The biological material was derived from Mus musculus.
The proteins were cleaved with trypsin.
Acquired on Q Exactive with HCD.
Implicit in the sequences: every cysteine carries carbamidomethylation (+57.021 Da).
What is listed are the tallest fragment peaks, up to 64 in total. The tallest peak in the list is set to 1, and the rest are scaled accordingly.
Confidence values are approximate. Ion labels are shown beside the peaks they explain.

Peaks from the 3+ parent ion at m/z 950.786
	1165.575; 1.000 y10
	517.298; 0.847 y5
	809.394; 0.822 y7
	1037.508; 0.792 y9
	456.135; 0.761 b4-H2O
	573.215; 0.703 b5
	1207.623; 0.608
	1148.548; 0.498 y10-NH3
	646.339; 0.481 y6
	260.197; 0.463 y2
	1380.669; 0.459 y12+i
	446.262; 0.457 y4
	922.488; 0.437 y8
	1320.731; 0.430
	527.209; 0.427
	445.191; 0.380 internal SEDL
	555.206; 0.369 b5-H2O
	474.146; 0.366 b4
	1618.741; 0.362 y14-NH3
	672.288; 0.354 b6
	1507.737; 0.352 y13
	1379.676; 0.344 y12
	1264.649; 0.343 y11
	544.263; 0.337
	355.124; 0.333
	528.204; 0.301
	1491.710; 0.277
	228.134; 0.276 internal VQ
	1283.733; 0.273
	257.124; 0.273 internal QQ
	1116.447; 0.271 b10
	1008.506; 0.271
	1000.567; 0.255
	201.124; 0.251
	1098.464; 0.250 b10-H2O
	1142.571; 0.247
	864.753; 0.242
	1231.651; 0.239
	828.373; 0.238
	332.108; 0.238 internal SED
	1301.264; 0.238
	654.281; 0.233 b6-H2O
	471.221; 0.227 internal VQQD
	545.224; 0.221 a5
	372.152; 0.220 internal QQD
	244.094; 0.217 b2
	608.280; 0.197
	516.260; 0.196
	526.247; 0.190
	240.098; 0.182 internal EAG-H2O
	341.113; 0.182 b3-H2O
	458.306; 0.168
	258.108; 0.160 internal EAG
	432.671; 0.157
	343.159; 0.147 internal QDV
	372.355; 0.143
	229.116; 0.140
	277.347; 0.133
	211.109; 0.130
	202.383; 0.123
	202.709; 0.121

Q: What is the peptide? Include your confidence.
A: ENDDVVSEDLVQQDVQDLYEAGELK (99%)

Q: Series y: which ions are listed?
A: y2, y4, y5, y6, y7, y8, y9, y10, y11, y12 and y13.

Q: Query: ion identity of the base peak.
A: m/z 1165.575 is identified as y10, representing the last 10 residues (QDLYEAGELK), charge 1+.